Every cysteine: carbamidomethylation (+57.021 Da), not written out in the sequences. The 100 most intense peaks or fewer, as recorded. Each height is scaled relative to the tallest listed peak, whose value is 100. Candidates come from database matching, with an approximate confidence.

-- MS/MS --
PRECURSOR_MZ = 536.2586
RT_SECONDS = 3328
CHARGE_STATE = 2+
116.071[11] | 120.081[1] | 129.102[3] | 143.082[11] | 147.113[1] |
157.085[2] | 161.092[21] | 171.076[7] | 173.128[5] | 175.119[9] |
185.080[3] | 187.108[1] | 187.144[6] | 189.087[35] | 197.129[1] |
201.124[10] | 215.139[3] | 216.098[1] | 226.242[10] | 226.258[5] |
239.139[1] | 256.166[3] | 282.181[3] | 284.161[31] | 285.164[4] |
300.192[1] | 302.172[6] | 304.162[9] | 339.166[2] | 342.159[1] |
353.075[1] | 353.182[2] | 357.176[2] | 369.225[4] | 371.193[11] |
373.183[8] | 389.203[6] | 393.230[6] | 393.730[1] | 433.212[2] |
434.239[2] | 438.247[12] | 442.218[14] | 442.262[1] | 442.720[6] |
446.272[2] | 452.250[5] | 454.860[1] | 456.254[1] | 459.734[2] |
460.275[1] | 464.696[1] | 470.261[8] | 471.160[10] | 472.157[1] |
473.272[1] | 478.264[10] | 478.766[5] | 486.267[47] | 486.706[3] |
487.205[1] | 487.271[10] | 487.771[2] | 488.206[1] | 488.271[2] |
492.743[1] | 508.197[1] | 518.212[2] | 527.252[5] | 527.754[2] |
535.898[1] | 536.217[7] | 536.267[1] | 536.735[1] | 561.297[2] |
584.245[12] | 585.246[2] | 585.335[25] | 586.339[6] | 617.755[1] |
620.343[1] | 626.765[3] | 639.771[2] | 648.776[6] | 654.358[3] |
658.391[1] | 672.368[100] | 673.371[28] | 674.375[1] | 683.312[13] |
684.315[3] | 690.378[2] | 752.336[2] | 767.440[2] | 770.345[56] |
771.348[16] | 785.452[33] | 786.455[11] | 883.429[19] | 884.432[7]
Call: STISVLS(+79.97)ER [99%]
Modified residues: phosphorylation on S7 | Calculated monoisotopic mass: 1070.5009 Da | Matched intensity: 81%
Annotation: y1 175.119, y2 304.162, y3 471.160, y4 584.245, y5 683.312, y5^2 342.159, y6 770.345, y7 883.429, y7^2 442.218, y8^2 492.743, b2 189.087, b3 302.172, b4 389.203, y3-H3PO4 373.183, y4-H3PO4 486.267, y5-H3PO4 585.335, y6-H3PO4 672.368, y6-H2O 752.336, y7-H3PO4 785.452, y7-H3PO4^2 393.230, y7-H2O^2 433.212, b2-H2O 171.076, b3-H2O 284.161, b4-H2O 371.193, b5-H2O 470.261, a2 161.092, p-H2O^2 527.252, IS-CO internal 173.128, SV internal 187.108, TI-CO internal 187.144, TI-H2O internal 197.129, IS internal 201.124, TI internal 215.139, ISV-H2O internal 282.181, ISV internal 300.192, b3-H2O iso1 285.164, y7-H3PO4^2 iso1 393.730, y7^2 iso1 442.720, y4-H3PO4 iso1 487.271, y4-H3PO4 iso2 488.271, p-H2O^2 iso1 527.754, y4 iso1 585.246, y5-H3PO4 iso1 586.339, y6-H3PO4 iso1 673.371, y6-H3PO4 iso2 674.375, y5 iso1 684.315, y6 iso1 771.348, y7-H3PO4 iso1 786.455, y7 iso1 884.432

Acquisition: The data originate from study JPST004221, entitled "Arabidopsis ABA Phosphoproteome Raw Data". Derived from Arabidopsis thaliana. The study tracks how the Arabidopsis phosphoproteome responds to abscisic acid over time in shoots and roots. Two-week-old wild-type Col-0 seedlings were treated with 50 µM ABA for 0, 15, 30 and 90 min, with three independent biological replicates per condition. Recorded for this sample: strain: Col-0; genotype: wild type; material: shoot; treatment: abscisic acid (ABA); dose: 50 µM; time: 90 min; extract: phosphopeptide enrichment (HAMMOC). The proteins underwent trypsin digestion. Fragmentation by HCD; spectra measured on Q Exactive.